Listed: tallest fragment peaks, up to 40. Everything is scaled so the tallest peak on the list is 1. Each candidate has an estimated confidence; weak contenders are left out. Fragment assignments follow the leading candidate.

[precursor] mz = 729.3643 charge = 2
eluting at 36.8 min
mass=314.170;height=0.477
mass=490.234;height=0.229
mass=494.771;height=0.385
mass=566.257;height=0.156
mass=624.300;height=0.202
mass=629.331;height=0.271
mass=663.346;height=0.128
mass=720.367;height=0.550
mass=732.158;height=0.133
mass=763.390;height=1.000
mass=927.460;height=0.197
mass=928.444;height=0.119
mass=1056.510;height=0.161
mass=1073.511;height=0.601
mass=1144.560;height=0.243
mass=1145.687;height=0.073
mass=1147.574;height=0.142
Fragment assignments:
mz,ion
763.390,y6
1073.511,y8 +FY
1144.560,y9 +A
629.331,y10++ +L
314.170,b3 +EAL
Likeliest peptide: EALAFYTEKTER [fairly confident, 90%]
Mods: none
Formula: C65H100N16O22
Calculated monoisotopic mass: 1456.7198 Da
Intensity explained: 51%
Bond coverage: 4 of 11
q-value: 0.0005
Taxon: Flavobacterium johnsoniae
Order taken from the database: E1-A2, F5-Y6, T7-R12

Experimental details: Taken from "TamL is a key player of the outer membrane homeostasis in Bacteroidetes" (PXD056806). Sample organism: Flavobacterium johnsoniae. Recorded for this sample: medium: CYE medium. Digest: trypsin. The mass spectrometer used for acquisition was timsTOF Pro.